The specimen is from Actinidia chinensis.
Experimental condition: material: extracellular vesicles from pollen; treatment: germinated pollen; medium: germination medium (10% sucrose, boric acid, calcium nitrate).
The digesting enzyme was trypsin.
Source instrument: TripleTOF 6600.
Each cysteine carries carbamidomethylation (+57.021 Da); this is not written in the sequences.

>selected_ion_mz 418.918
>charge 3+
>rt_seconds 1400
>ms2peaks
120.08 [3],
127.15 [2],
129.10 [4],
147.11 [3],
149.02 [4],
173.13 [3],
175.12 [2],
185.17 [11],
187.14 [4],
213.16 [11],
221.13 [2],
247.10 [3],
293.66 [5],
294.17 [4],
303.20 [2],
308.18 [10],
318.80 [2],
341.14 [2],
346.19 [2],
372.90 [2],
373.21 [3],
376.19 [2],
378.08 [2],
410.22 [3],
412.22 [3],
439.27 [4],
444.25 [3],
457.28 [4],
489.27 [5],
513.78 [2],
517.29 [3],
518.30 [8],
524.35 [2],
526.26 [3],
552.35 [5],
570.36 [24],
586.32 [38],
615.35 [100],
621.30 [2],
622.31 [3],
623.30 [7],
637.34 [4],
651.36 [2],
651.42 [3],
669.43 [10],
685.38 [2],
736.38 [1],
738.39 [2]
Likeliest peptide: KLQSIVPADGVK [99%]
Modified residues: none
Molecular formula: C56H99N15O17
Calculated mass: 1253.7343 Da
Matched intensity: 33%
Bond coverage: 6 of 11
Protein match: Tetratricopeptide repeat protein like (CEY00_Acc32897, A0A2R6P3R1)
Organism: Actinidia chinensis
Observed mass: 1253.732 Da
Residues the ladder does not order: K1-S4, A8-D9, G10-V11
Ions assigned:
* 129.10 = y1-H2O
* 147.11 = y1
* 293.66 = y6(2+)
* 303.20 = y3
* 439.27 = b4-H2O
* 457.28 = b4
* 489.27 = y5
* 552.35 = b5-H2O
* 570.36 = b5
* 586.32 = y6
* 651.42 = b6-H2O
* 669.43 = b6
* 685.38 = y7